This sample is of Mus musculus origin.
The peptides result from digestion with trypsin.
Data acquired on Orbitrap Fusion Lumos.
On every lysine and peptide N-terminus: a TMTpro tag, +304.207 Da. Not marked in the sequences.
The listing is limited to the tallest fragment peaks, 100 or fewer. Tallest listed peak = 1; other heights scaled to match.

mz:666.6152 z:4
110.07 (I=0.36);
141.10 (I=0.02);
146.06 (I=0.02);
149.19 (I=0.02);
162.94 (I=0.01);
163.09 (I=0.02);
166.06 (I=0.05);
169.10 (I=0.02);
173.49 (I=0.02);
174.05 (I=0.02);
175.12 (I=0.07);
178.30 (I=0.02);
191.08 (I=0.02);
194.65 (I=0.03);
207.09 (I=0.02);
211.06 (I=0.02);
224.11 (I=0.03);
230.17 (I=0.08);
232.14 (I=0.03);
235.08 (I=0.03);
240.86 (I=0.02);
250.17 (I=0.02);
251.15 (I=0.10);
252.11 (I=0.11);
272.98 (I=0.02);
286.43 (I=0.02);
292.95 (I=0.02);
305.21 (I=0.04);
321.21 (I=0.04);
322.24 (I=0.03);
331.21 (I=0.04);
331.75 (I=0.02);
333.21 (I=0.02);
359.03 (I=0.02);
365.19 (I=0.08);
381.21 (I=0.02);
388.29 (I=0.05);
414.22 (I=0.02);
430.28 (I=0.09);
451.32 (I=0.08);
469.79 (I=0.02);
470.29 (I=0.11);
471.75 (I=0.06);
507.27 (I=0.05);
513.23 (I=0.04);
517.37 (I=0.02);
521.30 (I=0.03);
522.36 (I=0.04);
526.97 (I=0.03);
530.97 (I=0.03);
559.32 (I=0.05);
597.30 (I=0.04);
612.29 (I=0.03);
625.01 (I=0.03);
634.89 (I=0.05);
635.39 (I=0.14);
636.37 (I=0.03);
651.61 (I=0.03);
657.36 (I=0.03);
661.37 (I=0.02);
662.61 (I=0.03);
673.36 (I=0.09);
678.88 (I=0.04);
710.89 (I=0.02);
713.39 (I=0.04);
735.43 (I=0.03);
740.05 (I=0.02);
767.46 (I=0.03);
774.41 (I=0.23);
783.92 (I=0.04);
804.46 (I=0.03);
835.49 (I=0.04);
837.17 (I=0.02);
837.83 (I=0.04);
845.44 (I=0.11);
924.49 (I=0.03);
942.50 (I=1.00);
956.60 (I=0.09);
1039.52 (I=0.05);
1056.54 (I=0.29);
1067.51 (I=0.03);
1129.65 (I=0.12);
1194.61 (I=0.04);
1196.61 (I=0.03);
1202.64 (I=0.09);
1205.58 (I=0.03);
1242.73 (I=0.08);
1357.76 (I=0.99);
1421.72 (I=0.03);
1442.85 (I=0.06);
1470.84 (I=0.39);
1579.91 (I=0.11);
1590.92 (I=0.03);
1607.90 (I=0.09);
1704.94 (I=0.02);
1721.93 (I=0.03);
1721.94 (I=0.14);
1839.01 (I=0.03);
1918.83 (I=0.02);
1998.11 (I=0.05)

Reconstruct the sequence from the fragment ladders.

The uncharged mass of the precursor at m/z 666.6152 (4+) is 2662.432 Da.

y ions, from the C-terminus, starting at water plus a proton (19.018):
y1 175.12: +156.10 = R
y2 232.14: +57.02 = G
y3 331.21: +99.07 = V
y4 430.28: +99.07 = V
y5 559.32: +129.04 = E
y6 673.36: +114.04 = N
y7 774.41: +101.05 = T
y8 845.44: +71.03 = A
y9 942.50: +97.06 = P
y10 1056.54: +114.04 = N
y 1421.72: +365.18 = an unassigned stretch
Step from the last y ion to MH+: 1241.72 = an unassigned stretch

Beginning at a proton (1.007), read the b ions from the N-terminus:
b2 507.27: +506.26 = perhaps D + S, after taking off the terminal +304.21 (order unknown)
b 1129.65: +622.38 = an unassigned stretch
b 1242.73: +113.08 = L/I
b 1357.76: +115.03 = D
b 1470.84: +113.08 = L/I
b 1607.90: +137.06 = H
b 1721.94: +114.04 = N

Combined: [506.26][622.38]LDLHNPATNEVVGR. These steps give only the mass of each gap. I and L are not distinguished.

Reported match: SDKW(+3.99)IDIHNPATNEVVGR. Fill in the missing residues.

Gap 506.26 -> (+304.21)-SD (506.266)
Gap 622.38 -> K(+304.21)W(+3.99) (622.376)
Its calculated mass is 2662.432 Da, and the precursor gives 2662.432.

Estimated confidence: 90%
Explained peaks: 942.50 y9 | 1357.76 b6 | 1470.84 b7 | 110.07 imm H | 1056.54 y10 | 774.41 y7 | 1721.94 b9 | 1129.65 b4 | 845.44 y8 | 252.11 int(HN) | 1579.91 a8 | 470.29 b3^2+ | 251.15 int(IH) | 1607.90 b8 | 673.36 y6 | 430.28 y4 | 365.19 int(IHN) | 1242.73 b5 | 175.12 y1 | 1442.85 a7 | 471.75 y9^2+ | 507.27 b2 | 1039.52 y10-NH3 | 559.32 y5 | 305.21 intact tag | 597.30 y11^2+ | 331.21 y3 | 513.23 int(PATNE) | 804.46 b8^2+ | 232.14 y2 | 924.49 y9-H2O | 224.11 int(HN-CO) | 612.29 int(PATNEV) | 1421.72 y13 | 169.10 int(PA) | 414.22 y8-H2O^2+ | 141.10 int(PA-CO)